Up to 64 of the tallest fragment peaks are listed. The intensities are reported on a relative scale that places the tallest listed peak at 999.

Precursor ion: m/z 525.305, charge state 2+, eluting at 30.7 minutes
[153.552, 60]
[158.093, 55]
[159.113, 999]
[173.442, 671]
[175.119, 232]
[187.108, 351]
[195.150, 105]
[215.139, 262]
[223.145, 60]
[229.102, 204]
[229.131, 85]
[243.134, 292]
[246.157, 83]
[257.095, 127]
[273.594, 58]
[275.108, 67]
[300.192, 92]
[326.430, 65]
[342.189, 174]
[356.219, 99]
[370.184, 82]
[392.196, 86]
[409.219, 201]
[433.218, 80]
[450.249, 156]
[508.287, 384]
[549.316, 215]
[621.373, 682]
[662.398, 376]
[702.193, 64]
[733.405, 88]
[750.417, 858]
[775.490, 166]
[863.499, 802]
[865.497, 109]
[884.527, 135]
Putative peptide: SVIELVYAR, probability 0.99
Modifications: none
Elemental formula: C48H80N12O14
Bonds covered: 7 of 8
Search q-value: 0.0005
Protein: Enolase (eno, Q181T5)
Location: 2-10
Species: Clostridioides difficile
Neutral mass: 1048.595 Da
Order taken from the database: S1-V2
Explained peaks: 175.119 is y1 | 246.157 is y2 | 409.219 is y3 | 508.287 is y4 | 621.373 is y5 | 750.417 is y6 | 863.499 is y7 | 187.108 is b2 | 300.192 is b3 | 158.093 is y1-NH3 | 229.131 is y2-NH3 | 392.196 is y3-NH3 | 159.113 is a2 | 215.139 is int IE-CO | 243.134 is int IE | 356.219 is int IEL

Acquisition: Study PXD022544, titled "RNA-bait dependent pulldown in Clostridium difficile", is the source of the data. Sample: Clostridioides difficile 630. Conditions of this sample: strain: 630; material: cell lysate; extract: RNA-bait pull-down eluate (streptavidin beads). Digested with trypsin. How were the spectra acquired? On Orbitrap Fusion, using HCD.